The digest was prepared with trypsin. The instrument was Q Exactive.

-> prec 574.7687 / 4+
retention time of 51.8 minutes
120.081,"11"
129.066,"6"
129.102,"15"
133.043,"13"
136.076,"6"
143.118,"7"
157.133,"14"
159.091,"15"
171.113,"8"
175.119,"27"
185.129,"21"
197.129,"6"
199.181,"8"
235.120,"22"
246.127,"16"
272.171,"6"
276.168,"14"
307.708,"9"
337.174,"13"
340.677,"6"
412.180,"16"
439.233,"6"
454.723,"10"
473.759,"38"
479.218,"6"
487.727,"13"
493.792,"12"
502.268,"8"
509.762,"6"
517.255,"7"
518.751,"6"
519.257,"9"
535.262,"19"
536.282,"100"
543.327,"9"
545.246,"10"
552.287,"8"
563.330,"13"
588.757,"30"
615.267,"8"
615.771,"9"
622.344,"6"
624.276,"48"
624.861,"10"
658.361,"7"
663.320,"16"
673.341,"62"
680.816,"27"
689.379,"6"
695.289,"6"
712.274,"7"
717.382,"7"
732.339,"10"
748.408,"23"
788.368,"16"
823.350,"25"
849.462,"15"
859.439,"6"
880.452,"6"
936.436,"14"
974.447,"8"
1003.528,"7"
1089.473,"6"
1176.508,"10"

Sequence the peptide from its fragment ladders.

The precursor ion at m/z 574.7687 carries charge 4+, so its neutral mass is 2295.046 Da.

Reading from the C-terminal end, the y series starts at water plus a proton (19.018):
y1 175.119: +156.101 = R
y2 276.168: +101.049 = T
y3 439.233: +163.065 = Y
y4 536.282: +97.049 = P
y5 673.341: +137.059 = H
y6 788.368: +115.027 = D
y7 974.447: +186.079 = W
y8 1089.473: +115.026 = D
y9 1176.508: +87.035 = S
Subtract the last y ion from the whole peptide (MH+): 1119.54 = a gap, left open

b-ion ladder, read starting at the N-terminus, from a single proton (1.007):
b? 129.066: +128.059 = maybe Q, or A + G; order not shown
b? 535.262: +406.196 = a gap, left open
b? 663.320: +128.058 = Q
b? 823.350: +160.030 = C(+57.02)
b? 936.436: +113.086 = L/I

Between the cleavages of b 936.436 and y 1176.508, by the precursor mass: 184.12 = maybe A + L/I; order not shown

Sequence with mass gaps: [gap 128.059][gap 406.196]QC[Carbamidomethyl]L[gap 184.12]SDWDHPYTR. Read L as L or I.

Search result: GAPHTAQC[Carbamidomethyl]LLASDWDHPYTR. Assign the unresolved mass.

Gap 128.059 -> GA (128.059)
Gap 406.196 -> PHTA (406.196)
Gap 184.12 -> LA (184.121)
Whole peptide: calculated 2295.049 Da, measured 2295.046.

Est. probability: 99%
Fragment matches: y1 175.119 | y2 276.168 | y3 439.233 | y4 536.282 | y5 673.341 | y5^2+ 337.174 | y6 788.368 | y7 974.447 | y7^2+ 487.727 | y8 1089.473 | y8^2+ 545.246 | y9 1176.508 | y9^2+ 588.757 | y10^2+ 624.276 | y11^2+ 680.816 | b2 129.066 | b6 535.262 | b7 663.320 | b8 823.350 | b8^2+ 412.180 | b9 936.436 | y4-NH3 519.257 | y7-NH3^2+ 479.218 | y10-H2O^2+ 615.267 | b6-H2O 517.255 | internal LA-CO 157.133 | internal LA 185.129 | internal PH 235.120 | internal PHTAQC[Carbamidomethyl] 695.289 | imm(C(cam)) 133.043 | imm(Y) 136.076 | imm(W) 159.091 | y10-H2O^2+ M+1 615.771